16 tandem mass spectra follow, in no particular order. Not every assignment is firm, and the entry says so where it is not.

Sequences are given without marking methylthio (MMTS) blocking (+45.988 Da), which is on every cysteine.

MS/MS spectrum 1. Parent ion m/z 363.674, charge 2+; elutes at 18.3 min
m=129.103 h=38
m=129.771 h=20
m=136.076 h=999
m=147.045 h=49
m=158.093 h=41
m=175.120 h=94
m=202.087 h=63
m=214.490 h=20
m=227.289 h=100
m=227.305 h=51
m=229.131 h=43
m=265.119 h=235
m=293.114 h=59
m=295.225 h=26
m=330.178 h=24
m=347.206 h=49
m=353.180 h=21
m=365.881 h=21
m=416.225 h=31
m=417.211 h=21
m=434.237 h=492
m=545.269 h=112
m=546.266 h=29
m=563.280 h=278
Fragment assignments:
| m/z | ion |
|---|---|
| 563.280 | y6 |
| 129.103 | y1-H2O |
| 545.269 | y6-H2O |
| 136.076 | immonium Y |
Hits:
1) YGNGTSK (weak, 45%)
2) anything else (weak, 55%)

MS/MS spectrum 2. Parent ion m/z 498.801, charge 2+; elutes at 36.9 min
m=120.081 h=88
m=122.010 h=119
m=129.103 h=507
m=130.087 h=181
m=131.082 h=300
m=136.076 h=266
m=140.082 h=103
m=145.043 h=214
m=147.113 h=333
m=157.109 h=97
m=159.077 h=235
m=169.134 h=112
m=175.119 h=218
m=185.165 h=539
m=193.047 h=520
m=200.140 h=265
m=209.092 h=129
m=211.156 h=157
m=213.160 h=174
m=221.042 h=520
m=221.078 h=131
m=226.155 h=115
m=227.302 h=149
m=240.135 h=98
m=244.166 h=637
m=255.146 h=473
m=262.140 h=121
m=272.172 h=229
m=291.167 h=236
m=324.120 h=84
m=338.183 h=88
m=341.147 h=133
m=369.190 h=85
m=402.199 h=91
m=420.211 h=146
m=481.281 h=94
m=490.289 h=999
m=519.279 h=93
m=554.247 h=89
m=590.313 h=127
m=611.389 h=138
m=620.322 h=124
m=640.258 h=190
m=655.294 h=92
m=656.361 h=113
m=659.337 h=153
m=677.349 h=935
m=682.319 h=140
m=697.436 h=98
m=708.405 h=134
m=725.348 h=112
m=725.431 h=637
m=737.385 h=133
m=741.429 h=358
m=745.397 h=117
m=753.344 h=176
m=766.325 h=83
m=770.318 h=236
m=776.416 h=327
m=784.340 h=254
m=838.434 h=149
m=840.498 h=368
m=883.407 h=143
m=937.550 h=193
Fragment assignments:
| m/z | ion |
|---|---|
| 175.119 | y1 +R |
| 272.172 | y2 +P |
| 741.429 | y6 |
| 840.498 | y7 +V |
| 611.389 | b5 |
| 725.431 | b6 +N |
| 157.109 | y1-H2O |
| 255.146 | y2-NH3 |
| 369.190 | y3-NH3 |
| 481.281 | b4-NH3 |
| 708.405 | b6-NH3 |
| 697.436 | a6 |
| 490.289 | prec-NH3^2 |
Hits:
1) RVLEINPR (strong, 85%)
2) anything else (very weak, 15%)
PTMs: none; Monoisotopic mass: 995.5876 Da; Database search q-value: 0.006

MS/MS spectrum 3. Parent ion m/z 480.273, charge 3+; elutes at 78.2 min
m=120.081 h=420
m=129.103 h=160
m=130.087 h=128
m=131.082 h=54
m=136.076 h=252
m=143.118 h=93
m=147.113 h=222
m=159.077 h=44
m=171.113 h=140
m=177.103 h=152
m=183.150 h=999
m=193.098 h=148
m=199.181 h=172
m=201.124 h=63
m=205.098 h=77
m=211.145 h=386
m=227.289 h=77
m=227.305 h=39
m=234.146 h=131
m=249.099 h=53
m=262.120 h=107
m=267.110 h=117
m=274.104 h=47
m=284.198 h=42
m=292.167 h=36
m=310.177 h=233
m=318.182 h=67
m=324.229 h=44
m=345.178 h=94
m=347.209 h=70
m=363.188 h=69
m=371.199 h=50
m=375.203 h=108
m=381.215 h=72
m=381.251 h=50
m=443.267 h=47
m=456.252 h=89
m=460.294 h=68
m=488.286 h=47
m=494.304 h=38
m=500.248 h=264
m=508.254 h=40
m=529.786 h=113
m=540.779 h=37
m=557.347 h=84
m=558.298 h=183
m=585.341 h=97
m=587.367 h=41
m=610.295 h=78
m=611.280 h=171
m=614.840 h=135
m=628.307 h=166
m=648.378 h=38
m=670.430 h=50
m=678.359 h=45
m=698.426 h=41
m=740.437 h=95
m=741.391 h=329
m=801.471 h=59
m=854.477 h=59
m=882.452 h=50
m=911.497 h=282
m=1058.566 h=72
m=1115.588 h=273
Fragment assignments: nothing assigned
Hits: no confident match

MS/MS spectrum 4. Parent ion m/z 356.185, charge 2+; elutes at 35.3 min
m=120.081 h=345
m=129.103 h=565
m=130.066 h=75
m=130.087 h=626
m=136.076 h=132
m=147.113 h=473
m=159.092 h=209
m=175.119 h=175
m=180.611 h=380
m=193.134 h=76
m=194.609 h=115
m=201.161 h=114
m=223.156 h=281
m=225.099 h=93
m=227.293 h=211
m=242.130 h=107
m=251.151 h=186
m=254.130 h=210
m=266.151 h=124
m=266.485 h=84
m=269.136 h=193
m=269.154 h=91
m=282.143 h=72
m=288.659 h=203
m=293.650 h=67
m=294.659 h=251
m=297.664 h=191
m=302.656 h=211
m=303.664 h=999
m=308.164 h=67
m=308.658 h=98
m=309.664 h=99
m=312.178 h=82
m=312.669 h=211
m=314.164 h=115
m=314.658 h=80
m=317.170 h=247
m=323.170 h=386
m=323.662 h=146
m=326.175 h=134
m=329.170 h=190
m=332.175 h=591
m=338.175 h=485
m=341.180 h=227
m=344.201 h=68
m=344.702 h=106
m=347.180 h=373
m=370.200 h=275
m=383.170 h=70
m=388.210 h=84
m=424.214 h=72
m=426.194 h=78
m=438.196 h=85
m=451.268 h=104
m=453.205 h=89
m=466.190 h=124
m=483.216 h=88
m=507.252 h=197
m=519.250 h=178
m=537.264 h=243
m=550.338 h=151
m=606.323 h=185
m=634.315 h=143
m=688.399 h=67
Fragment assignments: nothing assigned
Hits: not identified

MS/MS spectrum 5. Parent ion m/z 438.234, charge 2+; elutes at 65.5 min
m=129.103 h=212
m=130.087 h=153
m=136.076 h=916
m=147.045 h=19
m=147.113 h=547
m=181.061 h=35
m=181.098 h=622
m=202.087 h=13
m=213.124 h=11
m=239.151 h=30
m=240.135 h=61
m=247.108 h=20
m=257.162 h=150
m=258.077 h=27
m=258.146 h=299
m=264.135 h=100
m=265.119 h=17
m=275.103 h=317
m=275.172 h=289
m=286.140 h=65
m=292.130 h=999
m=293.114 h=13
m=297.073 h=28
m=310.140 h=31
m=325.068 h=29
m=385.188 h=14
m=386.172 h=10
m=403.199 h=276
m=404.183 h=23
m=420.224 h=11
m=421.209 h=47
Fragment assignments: nothing assigned
Hits: no confident match

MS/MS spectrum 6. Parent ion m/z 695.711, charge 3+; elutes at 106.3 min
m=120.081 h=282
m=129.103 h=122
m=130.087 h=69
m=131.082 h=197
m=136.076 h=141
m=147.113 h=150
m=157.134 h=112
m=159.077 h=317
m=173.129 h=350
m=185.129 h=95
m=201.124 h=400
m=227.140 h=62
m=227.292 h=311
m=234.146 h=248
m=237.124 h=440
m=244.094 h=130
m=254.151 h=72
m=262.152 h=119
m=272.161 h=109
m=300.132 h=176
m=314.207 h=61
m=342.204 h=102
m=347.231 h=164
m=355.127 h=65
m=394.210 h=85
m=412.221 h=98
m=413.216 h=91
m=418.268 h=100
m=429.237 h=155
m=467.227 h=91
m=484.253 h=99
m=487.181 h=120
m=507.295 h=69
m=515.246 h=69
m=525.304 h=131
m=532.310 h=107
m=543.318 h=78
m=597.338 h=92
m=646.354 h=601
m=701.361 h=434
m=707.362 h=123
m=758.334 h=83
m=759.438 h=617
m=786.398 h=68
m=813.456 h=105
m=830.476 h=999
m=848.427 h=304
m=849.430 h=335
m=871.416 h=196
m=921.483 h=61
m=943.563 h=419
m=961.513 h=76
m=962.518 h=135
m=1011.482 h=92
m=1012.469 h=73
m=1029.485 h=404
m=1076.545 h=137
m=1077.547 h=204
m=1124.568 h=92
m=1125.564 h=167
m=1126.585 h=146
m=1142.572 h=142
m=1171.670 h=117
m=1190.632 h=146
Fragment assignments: nothing assigned
Hits: unidentified

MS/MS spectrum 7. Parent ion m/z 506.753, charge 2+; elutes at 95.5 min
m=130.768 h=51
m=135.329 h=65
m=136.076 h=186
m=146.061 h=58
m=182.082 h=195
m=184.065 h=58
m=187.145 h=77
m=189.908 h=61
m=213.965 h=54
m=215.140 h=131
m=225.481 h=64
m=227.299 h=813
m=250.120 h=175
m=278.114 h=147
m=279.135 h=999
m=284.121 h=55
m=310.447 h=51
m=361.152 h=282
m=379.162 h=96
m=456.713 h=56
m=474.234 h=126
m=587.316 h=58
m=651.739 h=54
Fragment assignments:
| m/z | ion |
|---|---|
| 182.082 | y1 +Y |
| 279.135 | y2 +P |
| 136.076 | immonium Y |
Hits:
1) GRSRYNPY (weak, 55%)
2) anything else (weak, 45%)

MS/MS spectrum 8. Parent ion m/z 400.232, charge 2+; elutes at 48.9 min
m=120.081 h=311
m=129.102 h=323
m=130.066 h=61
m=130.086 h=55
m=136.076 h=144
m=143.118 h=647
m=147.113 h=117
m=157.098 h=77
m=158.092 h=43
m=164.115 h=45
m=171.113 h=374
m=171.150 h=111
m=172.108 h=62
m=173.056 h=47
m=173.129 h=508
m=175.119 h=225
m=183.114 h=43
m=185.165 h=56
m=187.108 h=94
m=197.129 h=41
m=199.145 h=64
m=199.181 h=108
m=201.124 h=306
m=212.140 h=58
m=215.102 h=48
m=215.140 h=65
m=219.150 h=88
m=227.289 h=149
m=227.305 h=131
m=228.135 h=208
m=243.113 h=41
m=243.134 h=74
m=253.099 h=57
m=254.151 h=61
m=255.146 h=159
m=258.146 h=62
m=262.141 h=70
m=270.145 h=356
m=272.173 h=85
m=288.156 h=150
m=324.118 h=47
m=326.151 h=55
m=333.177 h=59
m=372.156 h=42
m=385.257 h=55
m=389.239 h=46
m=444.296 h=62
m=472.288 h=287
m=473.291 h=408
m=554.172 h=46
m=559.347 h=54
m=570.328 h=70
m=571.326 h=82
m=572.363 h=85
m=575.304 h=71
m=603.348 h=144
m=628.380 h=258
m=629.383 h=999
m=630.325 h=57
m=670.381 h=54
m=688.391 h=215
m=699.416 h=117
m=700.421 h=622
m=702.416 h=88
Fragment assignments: nothing assigned
Hits: not identified

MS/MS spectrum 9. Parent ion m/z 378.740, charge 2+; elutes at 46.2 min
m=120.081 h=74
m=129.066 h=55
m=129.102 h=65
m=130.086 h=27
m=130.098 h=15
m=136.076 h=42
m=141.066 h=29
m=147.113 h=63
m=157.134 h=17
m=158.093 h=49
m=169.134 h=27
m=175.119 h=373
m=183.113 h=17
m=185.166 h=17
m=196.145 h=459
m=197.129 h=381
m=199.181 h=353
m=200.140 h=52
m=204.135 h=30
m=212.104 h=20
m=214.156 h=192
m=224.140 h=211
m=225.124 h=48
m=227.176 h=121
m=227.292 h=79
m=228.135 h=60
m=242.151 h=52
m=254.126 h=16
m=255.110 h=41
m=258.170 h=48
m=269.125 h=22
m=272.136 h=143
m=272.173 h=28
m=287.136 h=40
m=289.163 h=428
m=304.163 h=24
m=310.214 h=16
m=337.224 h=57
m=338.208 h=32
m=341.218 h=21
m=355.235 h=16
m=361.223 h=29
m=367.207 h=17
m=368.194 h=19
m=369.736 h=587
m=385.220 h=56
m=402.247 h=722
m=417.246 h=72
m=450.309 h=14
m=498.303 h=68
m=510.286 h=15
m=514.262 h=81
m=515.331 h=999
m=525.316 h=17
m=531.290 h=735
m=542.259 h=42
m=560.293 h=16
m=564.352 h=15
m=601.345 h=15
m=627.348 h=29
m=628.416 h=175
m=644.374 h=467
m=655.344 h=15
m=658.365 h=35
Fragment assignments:
| m/z | ion |
|---|---|
| 175.119 | y1 +R |
| 289.163 | y3 +GG |
| 402.247 | y4 +I |
| 515.331 | y5 +L |
| 258.170 | y5^2 |
| 628.416 | y6 +L |
| 242.151 | b2 +QL |
| 355.235 | b3 +L |
| 158.093 | y1-NH3 |
| 272.136 | y3-NH3 |
| 385.220 | y4-NH3 |
| 498.303 | y5-NH3 |
| 224.140 | b2-H2O |
| 225.124 | b2-NH3 |
| 337.224 | b3-H2O |
| 338.208 | b3-NH3 |
| 450.309 | b4-H2O |
| 564.352 | b6-H2O |
| 214.156 | a2 |
| 369.736 | prec-H2O^2 |
| 199.181 | int LL-CO |
| 227.176 | int LL |
| 228.135 | int IGG |
| 341.218 | int LIGG |
Hits:
1) QLLIGGR (moderate, 80%)
2) anything else (very weak, 20%)

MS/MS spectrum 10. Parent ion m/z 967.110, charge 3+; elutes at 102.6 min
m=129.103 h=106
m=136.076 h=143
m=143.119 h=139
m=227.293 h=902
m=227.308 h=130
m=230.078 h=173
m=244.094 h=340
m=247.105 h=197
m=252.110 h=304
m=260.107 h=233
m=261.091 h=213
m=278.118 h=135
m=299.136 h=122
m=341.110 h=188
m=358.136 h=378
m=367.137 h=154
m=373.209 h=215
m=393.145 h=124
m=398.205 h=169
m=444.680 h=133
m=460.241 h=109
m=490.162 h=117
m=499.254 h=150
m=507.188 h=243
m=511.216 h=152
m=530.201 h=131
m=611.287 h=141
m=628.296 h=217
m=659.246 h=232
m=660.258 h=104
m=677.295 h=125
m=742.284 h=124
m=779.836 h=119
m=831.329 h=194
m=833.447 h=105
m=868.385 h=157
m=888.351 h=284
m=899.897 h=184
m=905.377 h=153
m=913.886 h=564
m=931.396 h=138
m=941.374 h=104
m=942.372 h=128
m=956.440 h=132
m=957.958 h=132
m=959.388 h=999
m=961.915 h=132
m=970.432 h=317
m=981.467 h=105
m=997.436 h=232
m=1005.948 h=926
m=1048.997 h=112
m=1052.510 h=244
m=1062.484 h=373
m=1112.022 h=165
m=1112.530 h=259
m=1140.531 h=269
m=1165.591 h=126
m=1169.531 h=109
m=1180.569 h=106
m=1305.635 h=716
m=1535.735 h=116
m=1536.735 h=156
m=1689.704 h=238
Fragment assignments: nothing assigned
Hits: none found

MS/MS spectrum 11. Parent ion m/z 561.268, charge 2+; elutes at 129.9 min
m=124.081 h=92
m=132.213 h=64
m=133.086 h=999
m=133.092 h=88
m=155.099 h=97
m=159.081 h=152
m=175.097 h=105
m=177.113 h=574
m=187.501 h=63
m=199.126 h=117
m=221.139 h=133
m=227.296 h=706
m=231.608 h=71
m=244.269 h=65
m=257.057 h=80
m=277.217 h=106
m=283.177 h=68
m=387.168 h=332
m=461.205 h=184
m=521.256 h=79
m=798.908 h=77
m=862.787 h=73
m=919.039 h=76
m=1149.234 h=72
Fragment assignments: nothing assigned
Hits: none found

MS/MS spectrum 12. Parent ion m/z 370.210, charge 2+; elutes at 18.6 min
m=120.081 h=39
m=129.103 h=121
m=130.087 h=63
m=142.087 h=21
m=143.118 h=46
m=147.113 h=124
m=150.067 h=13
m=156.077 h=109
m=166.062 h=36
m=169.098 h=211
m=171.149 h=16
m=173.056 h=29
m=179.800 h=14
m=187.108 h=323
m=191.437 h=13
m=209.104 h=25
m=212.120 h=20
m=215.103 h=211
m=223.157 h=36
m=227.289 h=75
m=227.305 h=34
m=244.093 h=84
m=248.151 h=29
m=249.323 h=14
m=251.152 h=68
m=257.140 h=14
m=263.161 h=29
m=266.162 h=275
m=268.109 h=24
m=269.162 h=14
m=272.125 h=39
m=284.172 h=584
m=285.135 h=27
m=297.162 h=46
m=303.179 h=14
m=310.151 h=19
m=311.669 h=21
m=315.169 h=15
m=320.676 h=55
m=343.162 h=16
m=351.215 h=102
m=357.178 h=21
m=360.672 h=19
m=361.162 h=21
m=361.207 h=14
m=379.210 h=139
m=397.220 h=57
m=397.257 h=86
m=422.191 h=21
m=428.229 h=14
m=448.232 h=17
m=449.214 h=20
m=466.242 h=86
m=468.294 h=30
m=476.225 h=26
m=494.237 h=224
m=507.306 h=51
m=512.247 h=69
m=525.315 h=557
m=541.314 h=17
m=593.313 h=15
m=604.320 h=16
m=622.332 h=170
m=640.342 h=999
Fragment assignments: nothing assigned
Hits: no confident match

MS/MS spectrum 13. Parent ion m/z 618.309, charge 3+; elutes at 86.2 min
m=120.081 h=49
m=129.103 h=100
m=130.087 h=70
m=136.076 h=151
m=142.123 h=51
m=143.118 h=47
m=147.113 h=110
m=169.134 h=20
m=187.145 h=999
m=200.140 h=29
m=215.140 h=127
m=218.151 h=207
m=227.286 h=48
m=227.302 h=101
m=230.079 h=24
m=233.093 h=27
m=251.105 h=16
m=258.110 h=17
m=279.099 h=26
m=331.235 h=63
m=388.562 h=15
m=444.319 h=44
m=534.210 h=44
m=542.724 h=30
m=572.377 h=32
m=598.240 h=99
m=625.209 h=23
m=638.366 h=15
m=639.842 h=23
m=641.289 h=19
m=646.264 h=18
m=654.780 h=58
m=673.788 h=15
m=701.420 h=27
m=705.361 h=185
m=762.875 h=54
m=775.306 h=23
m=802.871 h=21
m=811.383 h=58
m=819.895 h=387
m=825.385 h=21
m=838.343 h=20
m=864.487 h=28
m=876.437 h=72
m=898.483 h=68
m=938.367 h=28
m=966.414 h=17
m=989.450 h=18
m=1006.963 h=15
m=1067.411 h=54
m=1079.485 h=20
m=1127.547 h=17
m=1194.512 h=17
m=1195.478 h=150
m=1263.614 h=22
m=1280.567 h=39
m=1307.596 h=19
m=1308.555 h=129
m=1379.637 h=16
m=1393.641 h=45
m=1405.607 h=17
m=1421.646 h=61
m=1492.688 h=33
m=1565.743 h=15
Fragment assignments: nothing assigned
Hits: no confident match

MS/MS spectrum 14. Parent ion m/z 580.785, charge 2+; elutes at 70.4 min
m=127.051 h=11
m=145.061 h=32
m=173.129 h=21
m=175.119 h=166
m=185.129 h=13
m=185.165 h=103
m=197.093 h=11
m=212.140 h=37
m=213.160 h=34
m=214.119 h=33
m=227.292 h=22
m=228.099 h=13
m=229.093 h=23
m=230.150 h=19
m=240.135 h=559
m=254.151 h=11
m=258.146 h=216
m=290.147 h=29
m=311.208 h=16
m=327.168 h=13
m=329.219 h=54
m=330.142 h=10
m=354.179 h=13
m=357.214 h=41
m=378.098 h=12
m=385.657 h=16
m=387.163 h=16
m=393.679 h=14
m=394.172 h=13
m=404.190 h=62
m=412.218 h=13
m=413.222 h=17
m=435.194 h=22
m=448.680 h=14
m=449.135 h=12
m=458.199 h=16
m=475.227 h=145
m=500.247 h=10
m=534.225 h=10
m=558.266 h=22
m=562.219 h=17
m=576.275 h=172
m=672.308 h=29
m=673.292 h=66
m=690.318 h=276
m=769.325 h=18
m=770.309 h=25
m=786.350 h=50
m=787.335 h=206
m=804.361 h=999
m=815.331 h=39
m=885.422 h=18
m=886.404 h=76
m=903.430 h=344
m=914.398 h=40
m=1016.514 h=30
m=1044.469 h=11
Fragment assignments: nothing assigned
Hits: unassigned

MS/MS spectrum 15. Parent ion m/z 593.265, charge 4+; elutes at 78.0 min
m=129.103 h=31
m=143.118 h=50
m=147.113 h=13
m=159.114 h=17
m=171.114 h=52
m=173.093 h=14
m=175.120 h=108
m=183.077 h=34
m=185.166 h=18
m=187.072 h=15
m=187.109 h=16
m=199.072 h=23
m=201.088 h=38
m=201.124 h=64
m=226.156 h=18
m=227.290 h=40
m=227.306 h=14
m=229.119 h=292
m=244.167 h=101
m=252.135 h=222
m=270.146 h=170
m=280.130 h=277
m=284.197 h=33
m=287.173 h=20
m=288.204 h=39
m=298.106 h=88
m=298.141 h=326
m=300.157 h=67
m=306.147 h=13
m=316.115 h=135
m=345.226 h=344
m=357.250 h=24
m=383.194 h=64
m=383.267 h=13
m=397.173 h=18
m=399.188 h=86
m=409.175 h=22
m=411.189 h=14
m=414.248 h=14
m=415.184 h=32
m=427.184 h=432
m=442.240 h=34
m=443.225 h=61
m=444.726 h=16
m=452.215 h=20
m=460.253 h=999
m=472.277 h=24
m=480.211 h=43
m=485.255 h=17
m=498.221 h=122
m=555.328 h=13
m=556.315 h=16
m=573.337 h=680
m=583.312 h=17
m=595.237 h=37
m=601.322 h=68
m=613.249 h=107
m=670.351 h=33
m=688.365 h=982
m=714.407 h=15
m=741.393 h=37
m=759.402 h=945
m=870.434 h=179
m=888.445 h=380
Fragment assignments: nothing assigned
Hits: none found

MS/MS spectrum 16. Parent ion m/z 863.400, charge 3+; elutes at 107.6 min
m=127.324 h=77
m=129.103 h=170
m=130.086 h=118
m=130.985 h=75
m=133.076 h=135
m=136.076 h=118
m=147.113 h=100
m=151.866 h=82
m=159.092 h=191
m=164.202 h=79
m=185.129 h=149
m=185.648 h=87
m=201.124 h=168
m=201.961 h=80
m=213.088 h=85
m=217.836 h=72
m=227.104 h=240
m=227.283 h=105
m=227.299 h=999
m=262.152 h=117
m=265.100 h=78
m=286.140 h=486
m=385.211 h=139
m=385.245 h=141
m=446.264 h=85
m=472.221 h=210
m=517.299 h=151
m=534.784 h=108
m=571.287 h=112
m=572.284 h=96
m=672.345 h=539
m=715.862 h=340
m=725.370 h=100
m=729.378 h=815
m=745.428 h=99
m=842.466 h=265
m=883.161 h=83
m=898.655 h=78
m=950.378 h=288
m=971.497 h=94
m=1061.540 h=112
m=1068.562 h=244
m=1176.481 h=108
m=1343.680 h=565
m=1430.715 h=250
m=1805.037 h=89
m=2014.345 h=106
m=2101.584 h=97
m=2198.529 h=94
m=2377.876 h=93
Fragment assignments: nothing assigned
Hits: no peptide assigned

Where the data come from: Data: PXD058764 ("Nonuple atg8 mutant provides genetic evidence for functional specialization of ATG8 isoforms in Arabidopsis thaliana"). Material from Arabidopsis thaliana was analysed. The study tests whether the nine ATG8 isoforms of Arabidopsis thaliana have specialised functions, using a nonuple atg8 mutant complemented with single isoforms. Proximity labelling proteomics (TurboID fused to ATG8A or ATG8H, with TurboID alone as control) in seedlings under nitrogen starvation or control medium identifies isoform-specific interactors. Conditions of this sample: strain: Col-0; material: seedlings, 7-day-old; extract: streptavidin pull-down of biotinylated proteins, on-bead trypsin digest. Proteins were subjected to digestion with trypsin. Instrument used: Orbitrap Exploris 480. Fragmentation used: HCD.